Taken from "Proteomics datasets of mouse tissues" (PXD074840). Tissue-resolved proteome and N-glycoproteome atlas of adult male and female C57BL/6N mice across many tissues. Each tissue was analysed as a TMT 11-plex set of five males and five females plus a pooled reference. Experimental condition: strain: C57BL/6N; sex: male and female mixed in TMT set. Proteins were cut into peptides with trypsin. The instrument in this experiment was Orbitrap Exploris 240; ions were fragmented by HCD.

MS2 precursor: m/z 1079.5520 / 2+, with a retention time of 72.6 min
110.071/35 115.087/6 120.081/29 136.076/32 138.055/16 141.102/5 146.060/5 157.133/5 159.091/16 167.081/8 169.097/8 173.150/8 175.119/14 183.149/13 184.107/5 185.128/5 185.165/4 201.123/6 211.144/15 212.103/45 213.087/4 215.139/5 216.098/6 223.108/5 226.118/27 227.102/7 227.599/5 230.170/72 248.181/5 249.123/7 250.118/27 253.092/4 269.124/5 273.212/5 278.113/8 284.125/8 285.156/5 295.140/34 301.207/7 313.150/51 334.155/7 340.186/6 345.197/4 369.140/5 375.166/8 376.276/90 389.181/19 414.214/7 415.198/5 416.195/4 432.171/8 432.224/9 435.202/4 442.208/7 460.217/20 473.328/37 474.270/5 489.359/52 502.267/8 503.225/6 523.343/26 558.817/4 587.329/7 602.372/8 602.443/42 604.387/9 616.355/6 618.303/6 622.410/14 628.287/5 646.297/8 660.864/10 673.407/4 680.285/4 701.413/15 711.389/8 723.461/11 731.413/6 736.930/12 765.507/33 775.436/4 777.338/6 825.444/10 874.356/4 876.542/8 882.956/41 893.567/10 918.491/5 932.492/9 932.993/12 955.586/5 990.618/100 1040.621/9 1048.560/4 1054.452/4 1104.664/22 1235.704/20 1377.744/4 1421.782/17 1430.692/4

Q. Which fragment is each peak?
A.
imm(F): 120.081
imm(Y): 136.076
imm(W): 159.091
cleaved tag: 230.170
a2: 250.118
b2: 278.113
int PNT-H2O: 295.140
int PNT: 313.150
b3: 375.166
y1: 376.276
int PQY: 389.181
int WMN: 432.171
int TFW: 435.202
int PNTF: 460.217
y2: 489.359
int PQYL: 502.267
int NPQY: 503.225
y3: 602.443
int PNTFW: 646.297
y9(2+): 711.389
y4: 765.507
int PNTFWM: 777.338
y5-NH3: 876.542
y5: 893.567
y13-NH3(2+): 932.492
y13-NH3(2+) iso1: 932.993
y6: 990.618
b8: 1054.452
y7: 1104.664
y8: 1235.704
y9: 1421.782

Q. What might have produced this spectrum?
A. NYPNTFWMNPQYLIK(tmt) (confident, 99%)

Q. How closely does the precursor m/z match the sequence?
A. Referenced to the computed m/z of 1079.5533, the error is -1.2 ppm.

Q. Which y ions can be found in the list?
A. y1, y2, y3, y4, y5, y6, y7, y8 and y9.